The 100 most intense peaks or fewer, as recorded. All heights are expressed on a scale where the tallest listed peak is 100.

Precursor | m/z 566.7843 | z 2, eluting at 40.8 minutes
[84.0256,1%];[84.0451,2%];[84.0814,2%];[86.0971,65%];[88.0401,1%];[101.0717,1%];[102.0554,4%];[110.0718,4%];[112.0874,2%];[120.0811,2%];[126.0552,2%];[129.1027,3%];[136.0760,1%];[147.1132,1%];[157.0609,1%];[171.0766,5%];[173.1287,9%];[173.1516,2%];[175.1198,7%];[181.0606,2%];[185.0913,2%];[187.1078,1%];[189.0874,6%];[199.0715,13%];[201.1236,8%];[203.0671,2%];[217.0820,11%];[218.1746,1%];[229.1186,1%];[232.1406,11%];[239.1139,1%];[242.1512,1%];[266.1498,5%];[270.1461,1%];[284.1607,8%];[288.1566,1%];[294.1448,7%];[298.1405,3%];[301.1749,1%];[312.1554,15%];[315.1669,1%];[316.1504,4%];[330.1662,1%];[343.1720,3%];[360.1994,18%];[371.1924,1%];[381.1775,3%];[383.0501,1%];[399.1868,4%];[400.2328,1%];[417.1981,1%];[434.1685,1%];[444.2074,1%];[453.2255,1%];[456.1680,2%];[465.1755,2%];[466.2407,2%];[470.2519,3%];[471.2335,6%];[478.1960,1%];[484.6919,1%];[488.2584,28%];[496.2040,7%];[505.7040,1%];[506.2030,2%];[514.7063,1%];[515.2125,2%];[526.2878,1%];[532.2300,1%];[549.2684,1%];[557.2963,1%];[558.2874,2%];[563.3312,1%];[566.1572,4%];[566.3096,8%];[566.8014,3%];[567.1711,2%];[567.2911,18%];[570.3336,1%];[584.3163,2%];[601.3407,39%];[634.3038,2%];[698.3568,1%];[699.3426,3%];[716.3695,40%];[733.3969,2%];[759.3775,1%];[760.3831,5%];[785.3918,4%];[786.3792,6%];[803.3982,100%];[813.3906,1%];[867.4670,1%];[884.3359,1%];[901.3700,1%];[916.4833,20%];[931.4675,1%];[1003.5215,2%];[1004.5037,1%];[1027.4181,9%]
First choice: ESISDLQQGR
Estimated probability: 0.99
Mods: none
Chemical formula: C45H77N15O19
Calculated monoisotopic mass: 1131.5520 Da
Share of listed intensity explained: 75%
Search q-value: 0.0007
Protein: Phosphoprotein associated with glycosphingolipid-enriched microdomains 1 (PAG1, Q9NWQ8)
Taxon: Homo sapiens
Observed mass: 1131.554 Da
Peak annotations: E-18 immonium 84.0451; L/I immonium 86.0971; D immonium 88.0401; Q immonium 101.0717; a1 102.0554; R-17 immonium 112.0874; int SI-28 173.1287; y1 175.1198; a2 189.0874; b2-18 199.0715; int SI 201.1236; int SD 203.0671; b2 217.0820; int DL 229.1186; y2 232.1406; int LQ 242.1512; int SIS-18 270.1461; int SIS 288.1566; int ISD-18 298.1405; y5^2 301.1749; b3-18 312.1554; int ISD 316.1504; b3 330.1662; y3-17 343.1720; y3 360.1994; b4-18 399.1868; b4 417.1981; int SDLQ 444.2074; y4-17 471.2335; y4 488.2584; b5 532.2300; y5-17 584.3163; y5 601.3407; y6-18 698.3568; y6-17 699.3426; y6 716.3695; y7-18 785.3918; y7-17 786.3792; y7 803.3982; y8 916.4833; y9 1003.5215

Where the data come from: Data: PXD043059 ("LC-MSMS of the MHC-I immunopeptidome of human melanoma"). The biological material was derived from Homo sapiens. Conditions of this sample: extract: MHC class I immunoprecipitated peptides. No enzymatic digestion preceded the measurement of these peptides. These spectra were measured on orbitrap.